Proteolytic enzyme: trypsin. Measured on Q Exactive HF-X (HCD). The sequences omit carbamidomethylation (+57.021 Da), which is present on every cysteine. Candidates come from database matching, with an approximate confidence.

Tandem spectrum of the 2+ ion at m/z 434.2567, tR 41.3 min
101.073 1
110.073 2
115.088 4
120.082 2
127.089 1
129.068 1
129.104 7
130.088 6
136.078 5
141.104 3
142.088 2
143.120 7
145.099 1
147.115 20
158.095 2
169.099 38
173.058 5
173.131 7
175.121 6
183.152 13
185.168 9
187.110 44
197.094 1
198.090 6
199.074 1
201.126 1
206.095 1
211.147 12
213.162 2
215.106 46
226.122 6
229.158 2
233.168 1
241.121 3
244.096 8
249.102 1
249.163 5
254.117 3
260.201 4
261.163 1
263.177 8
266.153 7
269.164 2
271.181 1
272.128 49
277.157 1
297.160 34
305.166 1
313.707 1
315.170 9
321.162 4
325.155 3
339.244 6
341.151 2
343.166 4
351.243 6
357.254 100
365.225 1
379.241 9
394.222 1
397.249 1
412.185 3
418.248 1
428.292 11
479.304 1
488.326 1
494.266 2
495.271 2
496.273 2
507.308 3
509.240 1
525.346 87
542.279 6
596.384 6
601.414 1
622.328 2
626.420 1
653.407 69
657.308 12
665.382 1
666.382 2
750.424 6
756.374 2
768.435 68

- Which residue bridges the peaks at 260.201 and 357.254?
  The observed gap, 97.053, agrees with the residue mass of proline (P), 97.053.

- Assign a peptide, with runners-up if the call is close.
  {"VDGAPAPIK": 0.99}

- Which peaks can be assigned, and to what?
  101.073: internal GA-CO | 129.068: internal GA | 129.104: y(1)-H2O | 130.088: y(1)-NH3 | 141.104: internal AP-CO | 147.115: y(1) | 169.099: internal AP | 173.058: internal DG | 183.152: internal PI-CO | 187.110: a(2) | 197.094: b(2)-H2O | 211.147: internal PI | 215.106: b(2) | 226.122: internal GAP | 244.096: internal DGA | 254.117: b(3)-H2O | 260.201: y(2) | 263.177: y(5)++ | 266.153: internal PAP | 272.128: b(3) | 297.160: internal GAPA | 315.170: a(4) | 325.155: b(4)-H2O | 339.244: y(3)-H2O | 341.151: internal DGAP | 343.166: b(4) | 357.254: y(3) | 379.241: internal PAPI | 428.292: y(4) | 525.346: y(5) | 596.384: y(6) | 653.407: y(7) | 750.424: y(8)-H2O | 768.435: y(8)

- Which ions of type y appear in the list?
  y1, y2, y3, y4, y5, y6, y7 and y8.